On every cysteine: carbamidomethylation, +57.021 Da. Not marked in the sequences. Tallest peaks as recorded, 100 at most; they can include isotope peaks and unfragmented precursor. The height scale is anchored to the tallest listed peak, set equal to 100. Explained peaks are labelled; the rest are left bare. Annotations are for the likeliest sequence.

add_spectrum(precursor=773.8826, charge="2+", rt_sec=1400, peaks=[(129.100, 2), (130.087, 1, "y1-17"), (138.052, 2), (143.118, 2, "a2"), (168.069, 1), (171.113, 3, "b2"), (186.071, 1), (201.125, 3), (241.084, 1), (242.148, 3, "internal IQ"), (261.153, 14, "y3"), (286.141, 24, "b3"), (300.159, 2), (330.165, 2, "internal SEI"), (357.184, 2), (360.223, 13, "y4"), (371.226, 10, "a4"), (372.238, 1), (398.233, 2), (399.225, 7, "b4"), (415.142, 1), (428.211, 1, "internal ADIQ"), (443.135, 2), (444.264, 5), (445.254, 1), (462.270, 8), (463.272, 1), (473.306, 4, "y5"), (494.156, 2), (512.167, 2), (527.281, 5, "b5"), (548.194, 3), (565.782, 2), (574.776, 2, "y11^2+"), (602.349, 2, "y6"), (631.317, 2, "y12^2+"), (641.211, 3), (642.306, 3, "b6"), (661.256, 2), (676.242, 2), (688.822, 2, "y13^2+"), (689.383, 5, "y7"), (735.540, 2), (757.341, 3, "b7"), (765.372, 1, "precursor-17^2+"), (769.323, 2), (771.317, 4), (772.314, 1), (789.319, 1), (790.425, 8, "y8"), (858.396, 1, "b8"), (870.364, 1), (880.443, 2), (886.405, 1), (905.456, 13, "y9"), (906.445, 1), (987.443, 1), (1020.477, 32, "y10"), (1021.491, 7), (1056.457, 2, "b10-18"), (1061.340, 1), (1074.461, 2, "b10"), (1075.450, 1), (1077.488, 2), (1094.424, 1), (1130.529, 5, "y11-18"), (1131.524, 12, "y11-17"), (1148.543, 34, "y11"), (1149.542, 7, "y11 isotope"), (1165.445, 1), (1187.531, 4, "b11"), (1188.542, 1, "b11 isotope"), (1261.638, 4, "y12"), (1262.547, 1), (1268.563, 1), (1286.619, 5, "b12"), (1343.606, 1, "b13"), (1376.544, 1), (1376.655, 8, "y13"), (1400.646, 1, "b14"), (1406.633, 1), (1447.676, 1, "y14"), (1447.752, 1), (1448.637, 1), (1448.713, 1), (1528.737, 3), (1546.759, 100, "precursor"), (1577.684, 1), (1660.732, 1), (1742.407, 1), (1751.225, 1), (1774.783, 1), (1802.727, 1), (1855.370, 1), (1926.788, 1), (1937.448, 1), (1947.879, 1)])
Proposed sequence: VADIQDDTSEIVGGK
Probability correct: 0.99
Also possible: none in contention
Modifications: none | Formula: C64H107N17O27 | Error: -1.0 ppm | Matched intensity: 80% | Cleavages seen: 14 of 14 | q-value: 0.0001 | Order not fixed by the main ion series: none

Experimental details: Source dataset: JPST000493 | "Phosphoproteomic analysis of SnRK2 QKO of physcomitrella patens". Recorded for this sample: organism: Physcomitrella patens. Digestion of the proteins employed trypsin. Acquisition instrument: TripleTOF 5600.